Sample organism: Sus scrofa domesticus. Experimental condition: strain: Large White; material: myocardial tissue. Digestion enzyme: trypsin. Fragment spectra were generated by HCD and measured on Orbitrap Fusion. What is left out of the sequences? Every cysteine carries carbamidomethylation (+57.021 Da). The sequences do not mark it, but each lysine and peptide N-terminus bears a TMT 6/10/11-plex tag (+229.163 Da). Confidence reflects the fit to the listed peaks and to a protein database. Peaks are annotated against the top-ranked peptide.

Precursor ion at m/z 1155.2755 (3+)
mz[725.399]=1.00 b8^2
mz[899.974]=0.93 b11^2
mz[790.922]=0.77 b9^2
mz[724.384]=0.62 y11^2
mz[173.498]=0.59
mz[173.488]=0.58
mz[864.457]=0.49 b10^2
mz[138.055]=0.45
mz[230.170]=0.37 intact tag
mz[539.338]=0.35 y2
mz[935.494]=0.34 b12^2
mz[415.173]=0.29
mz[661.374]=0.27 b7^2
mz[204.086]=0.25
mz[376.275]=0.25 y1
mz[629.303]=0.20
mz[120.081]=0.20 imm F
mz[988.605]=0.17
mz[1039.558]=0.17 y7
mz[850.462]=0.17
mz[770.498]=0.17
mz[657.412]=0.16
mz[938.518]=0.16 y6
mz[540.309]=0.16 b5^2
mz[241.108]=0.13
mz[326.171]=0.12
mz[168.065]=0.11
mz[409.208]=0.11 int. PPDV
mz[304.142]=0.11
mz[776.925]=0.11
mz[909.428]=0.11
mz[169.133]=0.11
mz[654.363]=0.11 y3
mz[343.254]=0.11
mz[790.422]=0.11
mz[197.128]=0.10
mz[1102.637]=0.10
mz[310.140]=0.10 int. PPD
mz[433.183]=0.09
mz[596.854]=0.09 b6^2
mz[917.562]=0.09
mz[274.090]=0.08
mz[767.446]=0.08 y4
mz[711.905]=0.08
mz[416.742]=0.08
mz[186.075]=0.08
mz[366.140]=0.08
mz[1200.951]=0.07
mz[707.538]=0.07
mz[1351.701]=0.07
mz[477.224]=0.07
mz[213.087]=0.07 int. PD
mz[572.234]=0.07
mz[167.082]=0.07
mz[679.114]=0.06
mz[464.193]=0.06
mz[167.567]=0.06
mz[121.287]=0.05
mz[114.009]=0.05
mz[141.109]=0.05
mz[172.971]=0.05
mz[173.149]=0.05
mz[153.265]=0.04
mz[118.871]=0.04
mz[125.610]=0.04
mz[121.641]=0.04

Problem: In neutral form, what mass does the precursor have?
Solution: The value is 3462.805 Da, the product of (m/z − 1.00728) and 3.

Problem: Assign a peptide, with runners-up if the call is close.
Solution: FSKEEIEQMFAAFPPDVTGNLDYK
Estimated probability: 0.99